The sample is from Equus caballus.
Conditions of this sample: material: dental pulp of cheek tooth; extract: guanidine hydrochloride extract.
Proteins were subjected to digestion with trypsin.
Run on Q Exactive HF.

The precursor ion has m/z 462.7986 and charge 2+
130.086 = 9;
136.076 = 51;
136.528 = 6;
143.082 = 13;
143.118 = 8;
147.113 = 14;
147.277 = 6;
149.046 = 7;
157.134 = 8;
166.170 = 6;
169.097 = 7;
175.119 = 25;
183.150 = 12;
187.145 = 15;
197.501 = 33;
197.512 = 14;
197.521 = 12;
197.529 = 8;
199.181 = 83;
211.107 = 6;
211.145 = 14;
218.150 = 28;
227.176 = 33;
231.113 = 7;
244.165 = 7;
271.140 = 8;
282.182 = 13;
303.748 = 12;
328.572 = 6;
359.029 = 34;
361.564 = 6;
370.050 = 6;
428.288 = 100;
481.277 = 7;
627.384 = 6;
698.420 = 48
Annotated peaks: {"y1": 147.113, "y2": 218.150, "y4": 428.288, "y6": 627.384, "y7": 698.420, "b2": 227.176, "y1-NH3": 130.086, "a2": 199.181, "internal-AA": 143.082, "internal-PL-CO": 183.150, "internal-PL": 211.145, "internal-AAQ": 271.140, "internal-PLA": 282.182}
Peptide call: LLAAQPLAK
Certainty: very strong
PTMs: none
Monoisotopic mass: 923.5804 Da
Precursor mass error: +2.4 ppm
Cleavages seen: 5 of 8
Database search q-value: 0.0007
Neutral mass: 923.583 Da
Residues whose order the peaks leave open: A4-Q5, P6-L7